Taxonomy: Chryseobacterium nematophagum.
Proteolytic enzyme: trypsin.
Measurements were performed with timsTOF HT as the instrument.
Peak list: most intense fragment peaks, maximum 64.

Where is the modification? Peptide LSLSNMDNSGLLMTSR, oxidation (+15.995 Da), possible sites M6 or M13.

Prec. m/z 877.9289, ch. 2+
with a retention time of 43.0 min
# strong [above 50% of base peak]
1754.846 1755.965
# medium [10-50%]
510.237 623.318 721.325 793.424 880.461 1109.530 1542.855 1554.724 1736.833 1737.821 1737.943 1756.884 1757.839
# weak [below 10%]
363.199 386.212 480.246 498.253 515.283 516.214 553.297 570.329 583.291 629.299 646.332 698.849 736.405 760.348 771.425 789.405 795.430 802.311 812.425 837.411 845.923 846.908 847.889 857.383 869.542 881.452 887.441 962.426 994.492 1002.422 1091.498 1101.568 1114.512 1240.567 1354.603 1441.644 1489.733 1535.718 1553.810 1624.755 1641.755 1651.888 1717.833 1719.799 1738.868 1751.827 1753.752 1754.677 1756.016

The site turns out to be M13: LSLSNMDNSGLLM[Oxidation]TSR. The site that agrees with y5+ at 623.318, y7+ at 793.424 and y10+ at 1109.530 is M13 and not M6.

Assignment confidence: almost certain
What each peak is: {"y3+": 363.199, "b5-NH3+": 498.253, "y4+": 510.237, "b5+": 515.283, "y5+": 623.318, "b6-NH3+": 629.299, "y13++": 721.325, "y6+": 736.405, "y7+": 793.424, "prec-CH4SO++": 845.923, "b8-H2O+": 857.383, "y8+": 880.461, "b9+": 962.426, "y9+": 994.492, "b10-NH3+": 1002.422, "y10+": 1109.530, "b11-H2O+": 1114.512, "y11+": 1240.567, "y12+": 1354.603, "y13+": 1441.644, "y14+": 1554.724, "y15+": 1641.755, "prec+": 1754.846}